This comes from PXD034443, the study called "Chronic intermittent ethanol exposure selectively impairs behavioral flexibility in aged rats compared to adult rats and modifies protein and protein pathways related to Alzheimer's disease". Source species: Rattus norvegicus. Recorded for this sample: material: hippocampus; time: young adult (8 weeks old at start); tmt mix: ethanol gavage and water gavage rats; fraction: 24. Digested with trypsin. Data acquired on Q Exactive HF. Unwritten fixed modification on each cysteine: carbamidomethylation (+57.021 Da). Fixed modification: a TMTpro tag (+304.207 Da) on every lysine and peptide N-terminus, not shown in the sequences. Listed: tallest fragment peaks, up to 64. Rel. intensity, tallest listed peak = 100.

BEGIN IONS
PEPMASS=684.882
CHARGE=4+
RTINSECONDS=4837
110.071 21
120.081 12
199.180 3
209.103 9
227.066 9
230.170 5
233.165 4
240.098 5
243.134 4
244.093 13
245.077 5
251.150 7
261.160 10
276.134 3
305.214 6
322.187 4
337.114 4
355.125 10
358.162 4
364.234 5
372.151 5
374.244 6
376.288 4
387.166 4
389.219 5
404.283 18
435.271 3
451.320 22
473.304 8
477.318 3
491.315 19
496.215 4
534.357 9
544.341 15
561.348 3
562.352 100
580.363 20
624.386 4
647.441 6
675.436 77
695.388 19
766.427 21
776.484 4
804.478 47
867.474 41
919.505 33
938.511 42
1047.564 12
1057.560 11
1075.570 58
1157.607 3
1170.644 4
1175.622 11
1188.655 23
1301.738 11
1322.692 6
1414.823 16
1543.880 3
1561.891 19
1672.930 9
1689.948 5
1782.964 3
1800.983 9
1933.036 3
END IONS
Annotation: [(110.071, "immonium H"), (120.081, "immonium F"), (209.103, "int HA"), (227.066, "int ED-H2O"), (233.165, "int FL-CO"), (243.134, "int LE"), (244.093, "int DQ"), (245.077, "int ED"), (251.150, "int IH"), (261.160, "int FL"), (276.134, "int QF"), (305.214, "tag ion"), (322.187, "int IHA"), (358.162, "int LED"), (364.234, "int IIH"), (372.151, "int DQQ"), (374.244, "int FLI"), (376.288, "a1"), (389.219, "int QFL"), (404.283, "b1"), (435.271, "int IIHA"), (451.320, "y1"), (473.304, "b2-H2O"), (477.318, "int LIIH"), (491.315, "b2"), (534.357, "a3"), (544.341, "b3-H2O"), (562.352, "b3"), (580.363, "y2"), (647.441, "a4"), (675.436, "b4"), (695.388, "y3"), (766.427, "y4"), (776.484, "a5"), (804.478, "b5"), (867.474, "y5"), (919.505, "b6"), (938.511, "y6"), (1047.564, "b7"), (1057.560, "y7-H2O"), (1075.570, "y7"), (1157.607, "b8-H2O"), (1170.644, "y8-H2O"), (1175.622, "b8"), (1188.655, "y8"), (1301.738, "y9"), (1322.692, "b9"), (1414.823, "y10"), (1543.880, "y11-H2O"), (1561.891, "y11"), (1672.930, "y12-NH3"), (1689.948, "y12"), (1800.983, "y13-NH3"), (1933.036, "y14")]
Plausible peptides: {"VSALEDQQFLIIHATADEK": "very high, 99%"}
Calculated monoisotopic mass: 2735.4991 Da
Matched intensity: 95%
Bond coverage: 18 of 18
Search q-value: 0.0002
Species: Rattus norvegicus
Residues whose order the peaks leave open: none